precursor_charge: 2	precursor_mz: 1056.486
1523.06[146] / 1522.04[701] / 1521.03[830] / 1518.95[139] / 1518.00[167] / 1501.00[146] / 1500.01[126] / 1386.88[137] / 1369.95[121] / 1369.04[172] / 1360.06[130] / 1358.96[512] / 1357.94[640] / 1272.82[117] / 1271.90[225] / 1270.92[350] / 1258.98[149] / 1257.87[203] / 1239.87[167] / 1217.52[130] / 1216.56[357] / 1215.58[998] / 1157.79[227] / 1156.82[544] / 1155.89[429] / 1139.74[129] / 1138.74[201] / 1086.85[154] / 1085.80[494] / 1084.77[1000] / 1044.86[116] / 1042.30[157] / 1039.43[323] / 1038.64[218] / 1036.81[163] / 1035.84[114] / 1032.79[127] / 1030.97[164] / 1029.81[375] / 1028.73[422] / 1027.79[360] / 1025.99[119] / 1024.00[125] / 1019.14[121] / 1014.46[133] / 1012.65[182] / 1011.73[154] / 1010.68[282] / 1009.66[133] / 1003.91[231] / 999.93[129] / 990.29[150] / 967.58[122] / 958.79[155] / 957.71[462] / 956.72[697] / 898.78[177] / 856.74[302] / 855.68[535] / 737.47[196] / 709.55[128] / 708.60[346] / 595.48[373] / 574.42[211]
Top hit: EFESVYSDAGATFIQEYR (very high)
PTMs: none | Calculated monoisotopic mass: 2110.9484 Da | Share of listed intensity explained: 59% | Bonds covered: 10 of 17 | Measured neutral mass: 2110.957 Da
Fragment annotation: y4 at 595.48 | y5 at 708.60 | y6 at 855.68 | y7 at 956.72 | y8 at 1027.79 | y9 at 1084.77 | y10 at 1155.89 | y11 at 1270.92 | y12 at 1357.94 | y13 at 1521.03 | b9 at 1028.73 | b11 at 1156.82 | b12 at 1257.87 | b14 at 1518.00 | b9-H2O at 1010.68 | b11-H2O at 1138.74 | b12-H2O at 1239.87 | b13-H2O at 1386.88 | b14-H2O at 1500.01 | y5 isotope at 709.55 | y6 isotope at 856.74 | b9-H2O isotope at 1011.73 | b11-H2O isotope at 1139.74 | b11 isotope at 1157.79 | b12 isotope at 1258.98 | y11 isotope at 1271.90 | y12 isotope at 1358.96 | b14 isotope at 1518.95 | y13 isotope at 1522.04

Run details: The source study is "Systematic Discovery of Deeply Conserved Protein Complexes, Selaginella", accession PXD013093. The sample is from Selaginella moellendorffii. Sample conditions: run type: fraction series; material: green tissue; extract: native protein extract, size exclusion chromatography; fraction: SEC fraction 26. Protein digestion was performed with trypsin. Run on Orbitrap Fusion Lumos. MS2 resolution: low (0.5 m/z tolerance).